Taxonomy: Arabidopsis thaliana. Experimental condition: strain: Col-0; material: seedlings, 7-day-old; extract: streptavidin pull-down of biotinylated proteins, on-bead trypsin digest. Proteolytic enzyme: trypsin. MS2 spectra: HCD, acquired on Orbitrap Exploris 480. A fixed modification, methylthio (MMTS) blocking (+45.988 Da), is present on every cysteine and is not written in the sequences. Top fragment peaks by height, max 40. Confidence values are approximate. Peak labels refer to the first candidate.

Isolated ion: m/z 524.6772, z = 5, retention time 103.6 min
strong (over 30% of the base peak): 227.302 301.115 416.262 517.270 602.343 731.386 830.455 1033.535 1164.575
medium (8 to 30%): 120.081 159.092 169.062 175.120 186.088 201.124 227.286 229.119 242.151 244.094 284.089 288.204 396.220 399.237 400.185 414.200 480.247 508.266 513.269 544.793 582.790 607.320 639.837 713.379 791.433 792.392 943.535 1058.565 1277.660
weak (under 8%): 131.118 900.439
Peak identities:
159.092: imm. W
175.120: y1
186.088: GQ internal
201.124: VT internal
229.119: VE internal
242.151: b2
244.094: QD internal
288.204: y2
301.115: GQD internal
399.237: y3-NH3
400.185: VGQD internal
414.200: GQDL internal
416.262: y3
508.266: b9-H2O^2
517.270: b9^2
582.790: b10^2
602.343: y4
607.320: b5
713.379: y5-H2O
731.386: y5
830.455: y6
943.535: y7
1033.535: b9
1058.565: y8
1164.575: b10
1277.660: b11
Suggested sequence: LQVEHPVTEMIVGQDLVEWQIR
Estimated probability: 0.99
Other contenders: none found
PTMs: none
Precursor error: -1.2 ppm
Bond coverage: 13 of 21